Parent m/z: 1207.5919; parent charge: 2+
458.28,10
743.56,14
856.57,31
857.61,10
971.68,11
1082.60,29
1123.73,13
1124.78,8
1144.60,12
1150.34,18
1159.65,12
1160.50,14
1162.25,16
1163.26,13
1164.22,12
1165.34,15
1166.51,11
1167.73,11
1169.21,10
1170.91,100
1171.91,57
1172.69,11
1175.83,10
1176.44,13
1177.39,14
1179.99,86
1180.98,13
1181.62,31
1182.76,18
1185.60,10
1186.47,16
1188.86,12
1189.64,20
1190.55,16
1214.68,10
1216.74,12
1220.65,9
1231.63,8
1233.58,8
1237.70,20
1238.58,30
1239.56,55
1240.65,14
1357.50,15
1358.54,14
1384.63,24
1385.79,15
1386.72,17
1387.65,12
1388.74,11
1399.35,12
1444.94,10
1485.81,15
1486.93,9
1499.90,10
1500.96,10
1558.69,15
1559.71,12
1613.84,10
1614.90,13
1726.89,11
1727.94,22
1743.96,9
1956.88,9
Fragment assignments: 458.28 (y3 +WPR); 856.57 (y6 +LWV); 971.68 (y7 +D); 1357.50 (y10 +EQE); 1485.81 (y11 +K); 1614.90 (y12 +E); 1743.96 (y13 +E); 1150.34 (y18++); 1186.47 (b10); 1558.69 (b13 +QED); 1956.88 (b16 +LWV); 1082.60 (y8-H2O); 1726.89 (y13-NH3); 743.56 (y5 or y11++); 857.61 (y6 isotope); 1358.54 (y10 isotope); 1486.93 (y11 isotope); 1559.71 (b13 isotope)
Call: DLEALEEEKEQEDLWVWPR
Reliability: probable, 90%
PTMs: none | Elemental formula: C108H160N26O37 | Calculated mass: 2413.1438 Da | Matched intensity: 23% | Backbone bonds with an ion: 9 of 18 | Protein's organism: Mus musculus

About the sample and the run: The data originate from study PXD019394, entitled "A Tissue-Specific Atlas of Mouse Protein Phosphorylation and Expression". The sample was taken from Mus musculus. Sample details: run type: fraction series; material: brain; extract: whole proteome, in-gel tryptic digest; fraction: 3. Proteins were subjected to digestion with trypsin. MS2 spectra: CID, acquired on LTQ Orbitrap. The fragment scans are low resolution (about ±0.5 m/z).